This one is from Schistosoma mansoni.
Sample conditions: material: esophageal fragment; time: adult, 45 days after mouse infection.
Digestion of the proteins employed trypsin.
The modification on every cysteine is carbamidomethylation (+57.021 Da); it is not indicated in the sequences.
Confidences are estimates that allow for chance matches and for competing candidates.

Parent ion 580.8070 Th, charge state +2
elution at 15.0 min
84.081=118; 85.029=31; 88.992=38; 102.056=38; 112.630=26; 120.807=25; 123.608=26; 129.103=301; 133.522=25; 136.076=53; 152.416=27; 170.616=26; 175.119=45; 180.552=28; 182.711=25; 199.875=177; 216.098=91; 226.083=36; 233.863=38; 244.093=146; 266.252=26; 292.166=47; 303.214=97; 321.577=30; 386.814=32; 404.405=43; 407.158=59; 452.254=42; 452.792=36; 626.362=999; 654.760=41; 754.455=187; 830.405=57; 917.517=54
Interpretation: NEYKPPEKR [99%]
PTMs: none; Elemental formula: C51H81N15O16; Calculated mass: 1159.5986 Da; Precursor error: +0.8 ppm; Precursor neutral mass: 1159.599 Da
Annotated peaks: 626.362 [y5+], 754.455 [y6+], 244.093 [b2+], 84.081 [immonium K-NH3], 303.214 [y2+], 216.098 [a2+], 407.158 [b3+], 917.517 [y7+], 136.076 [immonium Y], 292.166 [internal YK], 175.119 [y1+], 452.254 [internal KPPE], 102.056 [immonium E], 226.083 [b2-H2O+]